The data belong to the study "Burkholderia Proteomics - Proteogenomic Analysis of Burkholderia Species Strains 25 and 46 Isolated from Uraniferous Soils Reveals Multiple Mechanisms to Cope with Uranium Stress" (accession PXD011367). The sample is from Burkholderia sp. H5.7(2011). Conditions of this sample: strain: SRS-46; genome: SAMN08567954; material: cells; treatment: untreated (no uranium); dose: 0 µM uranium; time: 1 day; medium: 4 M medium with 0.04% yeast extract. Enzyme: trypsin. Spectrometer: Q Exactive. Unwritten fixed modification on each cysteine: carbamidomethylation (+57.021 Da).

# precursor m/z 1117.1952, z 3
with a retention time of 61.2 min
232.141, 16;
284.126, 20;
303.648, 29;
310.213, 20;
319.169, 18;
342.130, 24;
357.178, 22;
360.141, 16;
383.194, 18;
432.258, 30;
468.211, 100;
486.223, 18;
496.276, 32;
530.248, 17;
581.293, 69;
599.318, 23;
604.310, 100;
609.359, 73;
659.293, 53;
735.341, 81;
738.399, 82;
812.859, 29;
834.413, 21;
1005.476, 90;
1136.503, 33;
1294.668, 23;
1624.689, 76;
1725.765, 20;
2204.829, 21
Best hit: ADPVLLEPMMAVEVETPEDFMGNVMGDLSGR
Estimated confidence: near certain
Other possibilities: none in contention
Elemental formula: C143H229N35O49S4
Calculated monoisotopic mass: 3348.5386 Da
Precursor mass error: +7.5 ppm
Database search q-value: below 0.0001
Source protein: Elongation factor G (fusA, A0A0J5VT33)
Peak annotations:
m/z 604.31: y6
m/z 1005.48: y10
m/z 738.40: b7
m/z 735.34: y7
m/z 1624.69: y15
m/z 609.36: b6
m/z 659.29: int. PMMAVE
m/z 1136.50: y11
m/z 496.28: b5
m/z 432.26: y4
m/z 812.86: y15^2+
m/z 342.13: int. PED
m/z 834.41: y8
m/z 310.21: int. PVL
m/z 1725.77: y16
m/z 284.13: b3
m/z 383.19: b4
m/z 319.17: y3
m/z 530.25: y5-17
m/z 360.14: int. PMM
m/z 232.14: y2